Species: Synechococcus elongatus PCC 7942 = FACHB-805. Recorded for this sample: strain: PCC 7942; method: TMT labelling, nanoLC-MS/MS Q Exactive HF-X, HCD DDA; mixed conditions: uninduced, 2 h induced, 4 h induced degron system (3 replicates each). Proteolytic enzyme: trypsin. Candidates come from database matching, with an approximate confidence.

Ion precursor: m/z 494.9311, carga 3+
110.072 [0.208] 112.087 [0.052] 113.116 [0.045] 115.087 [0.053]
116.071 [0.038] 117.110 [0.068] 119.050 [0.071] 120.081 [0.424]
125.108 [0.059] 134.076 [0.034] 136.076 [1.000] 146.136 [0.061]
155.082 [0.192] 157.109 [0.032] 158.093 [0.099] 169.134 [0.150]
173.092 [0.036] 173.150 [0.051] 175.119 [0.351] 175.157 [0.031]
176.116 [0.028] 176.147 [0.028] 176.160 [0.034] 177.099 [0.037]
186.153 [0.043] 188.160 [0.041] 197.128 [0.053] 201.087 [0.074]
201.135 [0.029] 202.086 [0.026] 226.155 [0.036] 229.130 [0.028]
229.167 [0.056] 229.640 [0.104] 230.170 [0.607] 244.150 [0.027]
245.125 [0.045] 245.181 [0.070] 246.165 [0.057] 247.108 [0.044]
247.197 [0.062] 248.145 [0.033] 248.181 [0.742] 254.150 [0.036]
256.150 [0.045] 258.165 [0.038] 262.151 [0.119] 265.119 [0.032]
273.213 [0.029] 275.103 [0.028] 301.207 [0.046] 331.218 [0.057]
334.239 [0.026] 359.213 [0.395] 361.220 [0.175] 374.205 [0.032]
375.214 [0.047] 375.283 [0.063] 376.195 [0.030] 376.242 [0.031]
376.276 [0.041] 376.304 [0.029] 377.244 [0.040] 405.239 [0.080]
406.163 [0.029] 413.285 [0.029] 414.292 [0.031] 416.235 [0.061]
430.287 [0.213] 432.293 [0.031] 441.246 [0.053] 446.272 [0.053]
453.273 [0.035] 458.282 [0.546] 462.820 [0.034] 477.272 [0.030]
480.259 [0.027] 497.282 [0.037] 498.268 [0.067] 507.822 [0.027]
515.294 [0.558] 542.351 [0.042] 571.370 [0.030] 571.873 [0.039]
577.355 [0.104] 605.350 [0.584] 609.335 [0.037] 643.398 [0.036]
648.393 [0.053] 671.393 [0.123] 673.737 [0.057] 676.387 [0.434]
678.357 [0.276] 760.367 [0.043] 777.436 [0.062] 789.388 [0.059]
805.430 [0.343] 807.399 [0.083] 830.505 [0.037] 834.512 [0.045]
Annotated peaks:
ion	m/z
y1	175.119
y2	262.151
y3	361.220
y4++	229.640
y5	515.294
y6	678.357
y7	807.399
b1	359.213
b2	458.282
b3	605.350
b4	676.387
b5	805.430
y1-H2O	157.109
y1-NH3	158.093
y2-NH3	245.125
y4-NH3	441.246
y5-H2O	497.282
y5-NH3	498.268
y7-H2O	789.388
a1	331.218
a2	430.287
a3	577.355
a4	648.393
a5	777.436
internal-GP	155.082
internal-PV-CO	169.134
internal-AE-CO	173.092
internal-PV	197.128
internal-AE	201.087
internal-GPV	254.150
immonium R-NH3	112.087
immonium F	120.081
immonium Y	136.076
intact tag	230.170
Potential peptides: {"(tmt)-EVFAEYGPVSR": "99%"}
Formula: C65[13C]4H104N15[15N]O20
Matched intensity: 67%
Bond coverage: 10 of 10
Order not fixed by the main ion series: none